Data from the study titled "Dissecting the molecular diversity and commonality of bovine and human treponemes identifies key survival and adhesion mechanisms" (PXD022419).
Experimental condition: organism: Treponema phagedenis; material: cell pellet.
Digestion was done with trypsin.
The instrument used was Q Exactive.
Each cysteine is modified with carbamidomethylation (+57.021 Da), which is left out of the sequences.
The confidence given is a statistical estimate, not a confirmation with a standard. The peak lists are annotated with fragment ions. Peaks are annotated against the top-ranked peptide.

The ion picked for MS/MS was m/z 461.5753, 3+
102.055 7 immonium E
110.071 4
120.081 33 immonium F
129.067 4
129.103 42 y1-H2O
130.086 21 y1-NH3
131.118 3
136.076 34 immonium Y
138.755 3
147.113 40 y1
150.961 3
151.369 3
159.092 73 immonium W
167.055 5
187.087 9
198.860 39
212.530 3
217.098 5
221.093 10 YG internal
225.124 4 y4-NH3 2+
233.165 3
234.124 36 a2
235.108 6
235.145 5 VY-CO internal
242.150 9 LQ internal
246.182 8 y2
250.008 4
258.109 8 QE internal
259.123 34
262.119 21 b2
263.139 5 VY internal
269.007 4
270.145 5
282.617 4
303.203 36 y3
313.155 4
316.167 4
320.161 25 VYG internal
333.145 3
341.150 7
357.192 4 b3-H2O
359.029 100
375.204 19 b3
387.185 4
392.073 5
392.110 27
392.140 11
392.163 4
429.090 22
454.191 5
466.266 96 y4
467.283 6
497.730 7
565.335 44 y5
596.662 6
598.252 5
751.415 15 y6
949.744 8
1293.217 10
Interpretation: NFLQEWVYGVK (prob. 99%)
Modified residues: none | Calculated mass: 1381.7030 Da | Intensity explained: 61% | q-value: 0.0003 | Observed mass: 1381.704 Da